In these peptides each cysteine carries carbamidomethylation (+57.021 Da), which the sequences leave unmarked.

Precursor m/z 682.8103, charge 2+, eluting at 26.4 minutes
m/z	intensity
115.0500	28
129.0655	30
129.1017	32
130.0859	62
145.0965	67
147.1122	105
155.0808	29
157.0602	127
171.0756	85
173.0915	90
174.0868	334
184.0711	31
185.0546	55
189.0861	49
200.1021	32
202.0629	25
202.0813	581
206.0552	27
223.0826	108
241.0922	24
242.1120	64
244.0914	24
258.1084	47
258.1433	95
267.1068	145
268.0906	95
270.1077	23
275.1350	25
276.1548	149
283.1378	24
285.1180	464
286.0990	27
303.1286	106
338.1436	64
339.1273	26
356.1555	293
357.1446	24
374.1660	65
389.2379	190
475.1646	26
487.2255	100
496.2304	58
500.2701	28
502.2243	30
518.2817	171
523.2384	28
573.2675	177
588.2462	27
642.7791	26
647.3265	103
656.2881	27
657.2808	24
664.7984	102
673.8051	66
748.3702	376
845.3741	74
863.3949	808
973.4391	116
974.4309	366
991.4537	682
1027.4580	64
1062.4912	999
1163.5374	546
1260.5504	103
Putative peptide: NSTAQDTEELEK [firm]
Modified residues: none
Theoretical neutral mass: 1363.6103 Da
Mass error: -3.1 ppm
Backbone bonds with an ion: 10 of 11
Protein: Protein LYRIC (MTDH, Q86UE4)
Location: 456-467
Taxon: Homo sapiens
Measured neutral mass: 1363.606 Da
Order not shown by the fragments: N1-S2
Marked peaks:
y1-H2O: 129.1017
y1-NH3: 130.0859
int(TA-CO): 145.0965
y1: 147.1122
int(TA-H2O): 155.0808
int(ST-H2O): 171.0756
int(TA): 173.0915
a2: 174.0868
b2-H2O: 184.0711
b2-NH3: 185.0546
int(ST): 189.0861
int(AQ): 200.1021
b2: 202.0813
int(QD): 244.0914
y2-H2O: 258.1433
a3: 275.1350
y2: 276.1548
b3-H2O: 285.1180
b3-NH3: 286.0990
b3: 303.1286
b4-H2O: 356.1555
b4: 374.1660
y3: 389.2379
int(DTEE): 475.1646
y8-H2O^2+: 487.2255
y8^2+: 496.2304
y4-H2O: 500.2701
b5: 502.2243
y4: 518.2817
y9-NH3^2+: 523.2384
y10-H2O^2+: 573.2675
y5: 647.3265
prec-H2O^2+: 673.8051
y6: 748.3702
y7: 863.3949
y8-H2O: 973.4391
y8-NH3: 974.4309
y8: 991.4537
y9: 1062.4912
y10: 1163.5374

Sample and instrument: Sampled organism(s): Homo sapiens. Precursors were fragmented using HCD.